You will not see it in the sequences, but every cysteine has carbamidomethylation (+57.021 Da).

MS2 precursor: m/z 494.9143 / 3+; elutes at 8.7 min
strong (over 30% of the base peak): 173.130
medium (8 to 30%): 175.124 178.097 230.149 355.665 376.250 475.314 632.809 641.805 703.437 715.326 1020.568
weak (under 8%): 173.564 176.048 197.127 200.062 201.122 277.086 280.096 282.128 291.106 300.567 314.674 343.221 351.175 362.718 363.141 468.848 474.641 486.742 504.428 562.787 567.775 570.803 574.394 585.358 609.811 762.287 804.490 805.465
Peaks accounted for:
ion	m/z
a2	173.130
y4	475.314
y3	376.250
int(TK)	230.149
y6	703.437
y9	1020.568
y11-H2O 2+	632.809
y11 2+	641.805
b2	201.122
y5	574.394
int(M(ox)E)	277.086
y11-CH4SO 2+	609.811
y6-H2O 2+	343.221
y7	804.490
b7-H2O	762.287
Candidate peptides:
#1 TVDM(ox)ESTEVVTKK (very high, 99%)
Molecular formula: C61H107N15O25S
Cleavages seen: 7 of 12
Order not shown by the fragments: T1-V2, D3-M4, E5-S6, T11-K13

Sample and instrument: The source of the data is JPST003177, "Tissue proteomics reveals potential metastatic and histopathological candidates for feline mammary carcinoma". Tissue protein extraction and digestion, shotgun LC-MS/MS proteomics. Cleaved with trypsin.